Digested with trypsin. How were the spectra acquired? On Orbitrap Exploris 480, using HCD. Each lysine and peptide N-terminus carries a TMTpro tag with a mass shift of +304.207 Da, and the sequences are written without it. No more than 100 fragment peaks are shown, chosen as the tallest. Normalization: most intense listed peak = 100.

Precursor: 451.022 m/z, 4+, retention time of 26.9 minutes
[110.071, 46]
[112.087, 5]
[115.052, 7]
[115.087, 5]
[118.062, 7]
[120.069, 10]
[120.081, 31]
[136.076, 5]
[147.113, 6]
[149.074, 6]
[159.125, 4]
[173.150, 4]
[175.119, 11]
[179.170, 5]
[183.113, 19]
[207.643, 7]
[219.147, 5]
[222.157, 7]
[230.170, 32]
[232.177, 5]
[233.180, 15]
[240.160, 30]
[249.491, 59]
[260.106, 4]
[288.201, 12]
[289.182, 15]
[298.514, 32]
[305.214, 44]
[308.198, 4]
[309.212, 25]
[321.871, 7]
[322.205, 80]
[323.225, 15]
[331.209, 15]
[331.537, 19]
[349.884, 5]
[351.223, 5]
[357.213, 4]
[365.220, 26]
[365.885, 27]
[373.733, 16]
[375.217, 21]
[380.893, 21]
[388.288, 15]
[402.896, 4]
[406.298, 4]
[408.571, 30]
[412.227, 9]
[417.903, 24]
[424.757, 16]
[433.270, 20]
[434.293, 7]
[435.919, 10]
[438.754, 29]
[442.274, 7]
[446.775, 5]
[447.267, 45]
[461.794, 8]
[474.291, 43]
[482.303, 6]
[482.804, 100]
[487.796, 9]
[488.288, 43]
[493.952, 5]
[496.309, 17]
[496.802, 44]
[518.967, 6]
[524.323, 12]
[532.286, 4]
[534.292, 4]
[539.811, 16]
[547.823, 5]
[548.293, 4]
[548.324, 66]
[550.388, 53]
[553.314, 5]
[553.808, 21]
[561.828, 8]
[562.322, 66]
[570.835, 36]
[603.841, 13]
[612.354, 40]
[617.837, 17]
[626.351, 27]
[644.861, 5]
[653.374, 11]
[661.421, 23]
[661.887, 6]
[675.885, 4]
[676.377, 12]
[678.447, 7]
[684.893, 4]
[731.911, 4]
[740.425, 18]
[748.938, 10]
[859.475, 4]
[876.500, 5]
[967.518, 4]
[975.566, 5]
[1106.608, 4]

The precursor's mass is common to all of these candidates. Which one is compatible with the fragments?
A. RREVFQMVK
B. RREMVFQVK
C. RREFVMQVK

C: RREFVMQVK.

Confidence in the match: 0.99
Annotation: 550.388 is y2, 678.447 is y3, 309.212 is b2 2+, 373.733 is b3 2+, 249.491 is b3 3+, 447.267 is b4 2+, 298.514 is b4 3+, 496.802 is b5 2+, 331.537 is b5 3+, 562.322 is b6 2+, 375.217 is b6 3+, 626.351 is b7 2+, 417.903 is b7 3+, 675.885 is b8 2+, 434.293 is y1-NH3, 661.421 is y3-NH3, 661.887 is y8-H2O 2+, 365.220 is b3-NH3 2+, 876.500 is b4-NH3, 438.754 is b4-NH3 2+, 975.566 is b5-NH3, 487.796 is b5-H2O 2+, 488.288 is b5-NH3 2+, 1106.608 is b6-NH3, 553.314 is b6-H2O 2+, 553.808 is b6-NH3 2+, 617.837 is b7-NH3 2+, 532.286 is REFV internal, 112.087 is Imm-R-NH3, 120.081 is Imm-F, 305.214 is whole tag